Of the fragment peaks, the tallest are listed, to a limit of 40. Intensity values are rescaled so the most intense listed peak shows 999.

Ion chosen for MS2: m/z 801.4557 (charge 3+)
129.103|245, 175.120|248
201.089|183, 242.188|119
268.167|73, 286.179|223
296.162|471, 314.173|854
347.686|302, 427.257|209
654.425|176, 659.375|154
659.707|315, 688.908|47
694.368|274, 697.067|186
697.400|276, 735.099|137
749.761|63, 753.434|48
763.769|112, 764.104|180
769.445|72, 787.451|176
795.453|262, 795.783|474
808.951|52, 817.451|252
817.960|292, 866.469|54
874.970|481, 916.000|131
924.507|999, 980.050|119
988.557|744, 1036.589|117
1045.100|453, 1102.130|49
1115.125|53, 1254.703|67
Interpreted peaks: [(175.120, "y1"), (694.368, "y5"), (347.686, "y5^2"), (688.908, "y11^2"), (753.434, "y12^2"), (817.451, "y13^2"), (874.970, "y14^2"), (924.507, "y15^2"), (988.557, "y16^2"), (1045.100, "y17^2"), (697.067, "y17^3"), (763.769, "y19^3"), (201.089, "b2"), (314.173, "b3"), (427.257, "b4"), (654.425, "b6"), (769.445, "b7"), (808.951, "y13-NH3^2"), (866.469, "y14-NH3^2"), (916.000, "y15-NH3^2"), (980.050, "y16-NH3^2"), (1036.589, "y17-NH3^2"), (296.162, "b3-H2O"), (286.179, "a3"), (795.453, "parent-H2O^3"), (795.783, "parent-NH3^3"), (242.188, "int(LK)"), (697.400, "y17^3 isotope"), (764.104, "y19^3 isotope"), (817.960, "y13^2 isotope")]
Leading candidate: (ac)-ASLLKVDQEVKLKVDSFRER
Conf.: very strong, 99%
Alternatives: nothing close
Organism: Homo sapiens
Residues whose order the peaks leave open: V10-D15, S16-E19

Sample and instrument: Origin (species): Homo sapiens. Proteolysis was carried out with trypsin. The technique used to fragment the peptides was HCD.